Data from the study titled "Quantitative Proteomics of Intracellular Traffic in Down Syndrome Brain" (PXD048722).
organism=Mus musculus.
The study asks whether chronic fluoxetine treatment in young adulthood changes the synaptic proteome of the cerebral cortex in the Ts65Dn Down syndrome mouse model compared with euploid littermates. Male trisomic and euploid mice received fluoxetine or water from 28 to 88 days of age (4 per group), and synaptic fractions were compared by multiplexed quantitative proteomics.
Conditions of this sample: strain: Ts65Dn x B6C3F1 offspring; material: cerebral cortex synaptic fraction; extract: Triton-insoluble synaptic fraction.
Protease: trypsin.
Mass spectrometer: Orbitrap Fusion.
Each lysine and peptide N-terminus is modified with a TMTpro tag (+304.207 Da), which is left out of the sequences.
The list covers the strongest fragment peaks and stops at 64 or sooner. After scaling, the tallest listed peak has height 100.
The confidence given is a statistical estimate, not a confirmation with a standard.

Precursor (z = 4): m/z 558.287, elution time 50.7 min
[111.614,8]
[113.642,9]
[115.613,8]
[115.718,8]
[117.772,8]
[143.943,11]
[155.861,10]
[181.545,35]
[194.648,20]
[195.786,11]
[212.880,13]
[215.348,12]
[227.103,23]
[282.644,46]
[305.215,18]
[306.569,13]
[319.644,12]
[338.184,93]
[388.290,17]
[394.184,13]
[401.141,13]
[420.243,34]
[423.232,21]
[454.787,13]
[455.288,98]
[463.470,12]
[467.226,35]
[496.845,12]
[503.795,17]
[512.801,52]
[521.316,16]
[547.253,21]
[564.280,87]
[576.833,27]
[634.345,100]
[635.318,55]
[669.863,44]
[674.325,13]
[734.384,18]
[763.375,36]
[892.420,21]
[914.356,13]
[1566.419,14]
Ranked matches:
* N(+0.98)GKDQDAEQAPEYR, 99%
Molecular formula: C82[13C]14H150N22[15N]4O34
Calculated mass: 2229.1159 Da
Bonds covered: 11 of 13
Protein match: Myelin-oligodendrocyte glycoprotein (Mog, Q61885)
Residues whose order the peaks leave open: G2-K3, Y13-R14
Matched peaks: 634.35 = b6 2+, 455.29 = b3 2+, 338.18 = y2, 564.28 = y4, 635.32 = y5, 512.80 = b4 2+, 282.64 = y4 2+, 669.86 = b7 2+, 763.38 = y6, 467.23 = y3, 420.24 = b1, 576.83 = b5 2+, 227.10 = int(PE), 547.25 = y4-NH3, 892.42 = y7, 734.38 = b8 2+, 305.22 = whole tag, 503.80 = b4-H2O 2+